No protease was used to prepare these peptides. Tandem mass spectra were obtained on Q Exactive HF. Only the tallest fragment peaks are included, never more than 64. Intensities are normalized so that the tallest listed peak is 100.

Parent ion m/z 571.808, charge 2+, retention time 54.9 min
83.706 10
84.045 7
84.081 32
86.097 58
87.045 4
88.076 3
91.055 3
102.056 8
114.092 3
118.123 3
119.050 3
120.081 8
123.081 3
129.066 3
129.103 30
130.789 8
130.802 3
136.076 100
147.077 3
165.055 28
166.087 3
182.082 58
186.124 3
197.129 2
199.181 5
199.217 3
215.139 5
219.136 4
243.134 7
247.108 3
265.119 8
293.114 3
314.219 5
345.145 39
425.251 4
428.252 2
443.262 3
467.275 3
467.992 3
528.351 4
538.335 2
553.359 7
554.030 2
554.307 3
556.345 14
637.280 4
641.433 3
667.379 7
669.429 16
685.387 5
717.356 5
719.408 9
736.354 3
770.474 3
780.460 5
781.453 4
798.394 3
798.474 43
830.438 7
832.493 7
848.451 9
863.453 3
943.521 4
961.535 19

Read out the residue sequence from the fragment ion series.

A neutral mass of 1141.601 Da follows from the precursor at m/z 571.808 with charge 2+.

b ions read from the N-terminal end; the starting point is a proton (1.007):
b2 186.124: +185.117 = a gap, perhaps G + K
b3 314.219: +128.095 = K
b4 443.262: +129.043 = E
b5 556.345: +113.083 = L/I
b6 669.429: +113.084 = L/I
b7 798.474: +129.045 = E
b8 961.535: +163.061 = Y
Interval from the last b ion to the full peptide (MH+ less H2O): 163.06 = Y

Sequence with mass gaps: [gap 185.117]KELLEYY. L stands for leucine or isoleucine, which have the same mass.

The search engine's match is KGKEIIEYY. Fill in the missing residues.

Gap 185.117 -> KG (185.116)
The whole peptide comes to 1141.602 Da, against 1141.601 measured.

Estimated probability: 99%
Marked peaks: immonium E-H2O 84.045 | immonium K-NH3 84.081 | immonium L/I 86.097 | immonium E 102.056 | immonium Y 136.076 | y1 182.082 | b2 186.124 | int EI-CO 215.139 | int EI 243.134 | int EY-CO 265.119 | int EY 293.114 | b3 314.219 | y2 345.145 | b4-H2O 425.251 | int GKEI 428.252 | b4 443.262 | a5 528.351 | b5-H2O 538.335 | b5 556.345 | a6 641.433 | b6 669.429 | a7 770.474 | b7-H2O 780.460 | b7-NH3 781.453 | b7 798.474 | b8-H2O 943.521 | b8 961.535